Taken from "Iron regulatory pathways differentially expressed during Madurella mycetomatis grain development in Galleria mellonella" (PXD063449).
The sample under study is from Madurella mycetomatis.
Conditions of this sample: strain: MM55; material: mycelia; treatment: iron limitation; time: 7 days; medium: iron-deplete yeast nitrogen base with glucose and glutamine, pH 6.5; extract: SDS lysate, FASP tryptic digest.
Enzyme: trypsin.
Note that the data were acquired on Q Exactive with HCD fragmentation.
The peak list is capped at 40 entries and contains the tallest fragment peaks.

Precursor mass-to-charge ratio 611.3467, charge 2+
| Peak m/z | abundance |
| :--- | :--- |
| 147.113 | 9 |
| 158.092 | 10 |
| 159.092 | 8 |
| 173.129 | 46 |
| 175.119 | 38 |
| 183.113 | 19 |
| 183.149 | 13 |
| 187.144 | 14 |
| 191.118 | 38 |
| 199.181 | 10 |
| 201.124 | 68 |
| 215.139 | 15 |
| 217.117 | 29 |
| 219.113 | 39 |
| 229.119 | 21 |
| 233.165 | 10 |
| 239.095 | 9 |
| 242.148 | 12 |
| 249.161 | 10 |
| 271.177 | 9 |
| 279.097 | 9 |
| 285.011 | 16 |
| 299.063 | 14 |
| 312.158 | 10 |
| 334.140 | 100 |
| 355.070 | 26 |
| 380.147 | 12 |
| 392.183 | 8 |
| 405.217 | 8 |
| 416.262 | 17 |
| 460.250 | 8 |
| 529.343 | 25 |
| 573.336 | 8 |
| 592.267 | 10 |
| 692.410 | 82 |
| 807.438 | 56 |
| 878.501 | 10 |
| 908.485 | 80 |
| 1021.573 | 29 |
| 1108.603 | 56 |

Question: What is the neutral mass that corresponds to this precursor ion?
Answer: 1220.679 Da, calculated as (m/z − 1.00728) × 2.

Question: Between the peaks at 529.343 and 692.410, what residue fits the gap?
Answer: Between the peaks lies a gap of 163.067, matching tyrosine (Y), for which the residue mass is 163.063.

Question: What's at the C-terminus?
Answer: Arginine (R)

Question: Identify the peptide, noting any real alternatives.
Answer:
#1 ISLTDYIQIR - very high

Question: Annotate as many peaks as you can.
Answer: 158.09: y1-NH3; 173.13: a2; 175.12: y1; 183.11: b2-H2O; 187.14: int(LT-CO); 201.12: b2; 215.14: int(LT); 242.15: int(IQ); 271.18: y2-NH3; 279.10: int(DY); 380.15: int(TDY); 392.18: int(DYI); 405.22: int(YIQ); 416.26: y3; 529.34: y4; 692.41: y5; 807.44: y6; 908.49: y7; 1021.57: y8; 1108.60: y9